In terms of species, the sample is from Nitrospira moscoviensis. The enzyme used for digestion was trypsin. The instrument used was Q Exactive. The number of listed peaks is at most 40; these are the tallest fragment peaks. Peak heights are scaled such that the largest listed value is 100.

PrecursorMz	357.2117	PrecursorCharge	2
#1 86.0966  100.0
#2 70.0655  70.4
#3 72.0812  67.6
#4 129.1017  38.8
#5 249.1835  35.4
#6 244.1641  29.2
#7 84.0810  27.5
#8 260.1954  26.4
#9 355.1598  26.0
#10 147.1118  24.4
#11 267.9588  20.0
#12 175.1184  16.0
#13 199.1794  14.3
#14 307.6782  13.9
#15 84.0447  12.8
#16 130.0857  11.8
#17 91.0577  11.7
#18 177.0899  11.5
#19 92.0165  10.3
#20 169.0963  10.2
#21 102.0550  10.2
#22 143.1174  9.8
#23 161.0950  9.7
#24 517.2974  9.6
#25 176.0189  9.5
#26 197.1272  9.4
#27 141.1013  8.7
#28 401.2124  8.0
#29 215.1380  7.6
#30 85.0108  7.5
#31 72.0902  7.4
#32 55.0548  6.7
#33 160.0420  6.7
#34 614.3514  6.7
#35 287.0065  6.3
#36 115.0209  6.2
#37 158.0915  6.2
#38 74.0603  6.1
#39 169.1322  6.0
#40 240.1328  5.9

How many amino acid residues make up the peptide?
The peptide is 7 residues long.

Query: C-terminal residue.
Lysine, symbol K.

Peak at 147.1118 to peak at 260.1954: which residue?
Peak-to-peak difference 113.0836; matches leucine or isoleucine (L/I), residue mass 113.0841.

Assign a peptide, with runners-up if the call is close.
VPAADLK [0.85]; or something else [0.15]

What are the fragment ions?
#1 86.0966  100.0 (Imm-L/I)
#2 70.0655  70.4 (Imm-P)
#3 72.0812  67.6 (Imm-V)
#4 129.1017  38.8 (y1-H2O)
#5 249.1835  35.4 (?)
#6 244.1641  29.2 (?)
#7 84.0810  27.5 (Imm-K-NH3)
#8 260.1954  26.4 (y2)
#9 355.1598  26.0 (internal PAAD)
#10 147.1118  24.4 (y1)
#11 267.9588  20.0 (?)
#12 175.1184  16.0 (?)
#13 199.1794  14.3 (?)
#14 307.6782  13.9 (y6++)
#15 84.0447  12.8 (?)
#16 130.0857  11.8 (y1-NH3)
#17 91.0577  11.7 (?)
#18 177.0899  11.5 (?)
#19 92.0165  10.3 (?)
#20 169.0963  10.2 (internal PA)
#21 102.0550  10.2 (?)
#22 143.1174  9.8 (?)
#23 161.0950  9.7 (?)
#24 517.2974  9.6 (y5)
#25 176.0189  9.5 (?)
#26 197.1272  9.4 (b2)
#27 141.1013  8.7 (internal PA-CO)
#28 401.2124  8.0 (?)
#29 215.1380  7.6 (?)
#30 85.0108  7.5 (?)
#31 72.0902  7.4 (?)
#32 55.0548  6.7 (?)
#33 160.0420  6.7 (?)
#34 614.3514  6.7 (y6)
#35 287.0065  6.3 (?)
#36 115.0209  6.2 (?)
#37 158.0915  6.2 (?)
#38 74.0603  6.1 (?)
#39 169.1322  6.0 (a2)
#40 240.1328  5.9 (internal PAA)

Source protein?
Putative ATPase, AAA family (NITMOv2_0800, A0A0K2G8G9), residues 119 to 125.

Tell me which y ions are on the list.
y1, y2, y5 and y6.

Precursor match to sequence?
Computed m/z 357.2132, giving -4.3 ppm error.